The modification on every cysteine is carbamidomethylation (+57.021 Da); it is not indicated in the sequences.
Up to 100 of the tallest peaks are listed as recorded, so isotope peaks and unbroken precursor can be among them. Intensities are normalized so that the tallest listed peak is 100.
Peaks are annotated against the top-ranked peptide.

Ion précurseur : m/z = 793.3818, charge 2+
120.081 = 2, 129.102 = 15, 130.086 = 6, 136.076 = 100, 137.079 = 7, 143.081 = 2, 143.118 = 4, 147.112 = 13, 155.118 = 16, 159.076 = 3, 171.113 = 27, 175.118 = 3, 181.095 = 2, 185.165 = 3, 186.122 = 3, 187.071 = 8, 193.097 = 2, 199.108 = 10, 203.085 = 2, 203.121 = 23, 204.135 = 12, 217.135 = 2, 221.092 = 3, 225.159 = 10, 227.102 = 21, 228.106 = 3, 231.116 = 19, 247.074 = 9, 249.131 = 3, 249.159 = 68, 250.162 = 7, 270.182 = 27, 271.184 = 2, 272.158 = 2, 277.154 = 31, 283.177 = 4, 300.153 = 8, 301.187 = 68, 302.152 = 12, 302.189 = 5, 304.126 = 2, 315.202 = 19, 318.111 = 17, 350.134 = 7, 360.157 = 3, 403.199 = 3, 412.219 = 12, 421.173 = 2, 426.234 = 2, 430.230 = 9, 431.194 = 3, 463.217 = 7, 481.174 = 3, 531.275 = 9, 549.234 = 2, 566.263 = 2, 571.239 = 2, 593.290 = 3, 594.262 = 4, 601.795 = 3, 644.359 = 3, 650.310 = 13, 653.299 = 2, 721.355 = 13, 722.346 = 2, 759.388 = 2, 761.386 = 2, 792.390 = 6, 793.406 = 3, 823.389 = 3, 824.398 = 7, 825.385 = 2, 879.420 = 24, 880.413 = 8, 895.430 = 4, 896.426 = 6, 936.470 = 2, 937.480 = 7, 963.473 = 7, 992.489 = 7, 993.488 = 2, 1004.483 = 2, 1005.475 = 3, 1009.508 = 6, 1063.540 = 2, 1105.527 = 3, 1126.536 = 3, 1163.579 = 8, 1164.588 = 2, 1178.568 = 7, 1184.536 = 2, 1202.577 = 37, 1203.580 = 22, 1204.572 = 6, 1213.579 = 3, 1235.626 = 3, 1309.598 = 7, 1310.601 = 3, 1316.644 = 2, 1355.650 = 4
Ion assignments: 147.112 y1 +K, 315.202 y3 +PA, 531.275 y5 +SE, 644.359 y6 +I, 759.388 y7 +D, 963.473 y9 +GF, 1126.536 y10 +Y, 1213.579 y11 +S, 1355.650 y13 +AA, 231.116 b2 +VM, 302.152 b3 +A, 129.102 y1-H2O, 130.086 y1-NH3, 426.234 y4-H2O, 203.121 a2, 463.217 int(FDIS), 120.081 imm. F, 136.076 imm. Y, 137.079 imm. Y M+1
Interpretation: VMAASYGFDISEPAK, 99%
Modifications: none
Theoretical neutral mass: 1584.7494 Da
Mass error: -0.2 ppm
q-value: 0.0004
Precursor neutral mass: 1584.749 Da
Likely co-fragmented peptide: VAVIPTNEELAICR [z=2] - 171.113 b2, 175.118 y1, 270.182 b3, 1004.483 y8, 1105.527 y9, 1202.577 y10

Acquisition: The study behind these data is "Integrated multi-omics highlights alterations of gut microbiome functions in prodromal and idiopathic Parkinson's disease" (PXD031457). Sample conditions: organism: human gut metagenome; material: feces. Protease: trypsin. The experiment used Q Exactive HF as its mass spectrometer.